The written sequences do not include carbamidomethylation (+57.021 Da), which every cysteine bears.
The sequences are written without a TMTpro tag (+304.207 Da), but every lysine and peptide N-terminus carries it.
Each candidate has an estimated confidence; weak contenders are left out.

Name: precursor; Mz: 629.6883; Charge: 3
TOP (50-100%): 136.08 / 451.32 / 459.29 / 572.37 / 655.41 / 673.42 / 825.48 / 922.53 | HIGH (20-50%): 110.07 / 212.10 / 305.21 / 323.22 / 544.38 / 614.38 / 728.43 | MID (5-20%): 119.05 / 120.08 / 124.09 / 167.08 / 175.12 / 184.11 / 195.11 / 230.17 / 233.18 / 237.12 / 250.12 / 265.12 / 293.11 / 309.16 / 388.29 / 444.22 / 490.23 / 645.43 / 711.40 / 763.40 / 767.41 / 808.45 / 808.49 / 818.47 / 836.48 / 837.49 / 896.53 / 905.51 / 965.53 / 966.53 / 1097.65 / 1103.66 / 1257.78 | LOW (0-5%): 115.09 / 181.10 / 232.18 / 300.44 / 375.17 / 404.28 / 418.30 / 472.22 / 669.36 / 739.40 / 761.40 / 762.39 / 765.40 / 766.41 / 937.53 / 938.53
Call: PGITYEPPNYK 99%
Mods: only the fixed ones
Chemical formula: C76[13C]14H137N15[15N]4O24
Precursor error: -0.2 ppm
Bonds covered: 9 of 10
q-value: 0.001
Protein match: Myosin-binding protein C, cardiac-type (MYBPC3, Q14896)
Protein positions: 1163-1173
Species: Homo sapiens
Measured neutral mass: 1886.043 Da
Peak labels: 136.08 -> Y immonium, 184.11 -> int PN-CO, 195.11 -> int PP, 212.10 -> int PN, 237.12 -> int TY-CO, 265.12 -> int TY, 293.11 -> int YE, 305.21 -> tag ion, 309.16 -> int PPN, 375.17 -> int PNY, 451.32 -> y1, 459.29 -> b2, 472.22 -> int PPNY, 544.38 -> a3, 572.37 -> b3, 614.38 -> y2, 645.43 -> a4, 655.41 -> b4-H2O, 673.42 -> b4, 711.40 -> y3-NH3, 728.43 -> y3, 808.45 -> y4-NH3, 808.49 -> a5, 818.47 -> b5-H2O, 825.48 -> y4, 836.48 -> b5, 905.51 -> y5-NH3, 922.53 -> y5, 937.53 -> a6, 938.53 -> a6+i, 965.53 -> b6

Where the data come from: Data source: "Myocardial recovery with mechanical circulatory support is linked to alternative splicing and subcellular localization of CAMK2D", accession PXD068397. The sample is from Homo sapiens. The peptides result from digestion with trypsin. The instrument was Q Exactive HF-X. Peaks come from MaxQuant's processed lists, in which most multiply charged fragments are given as 1+.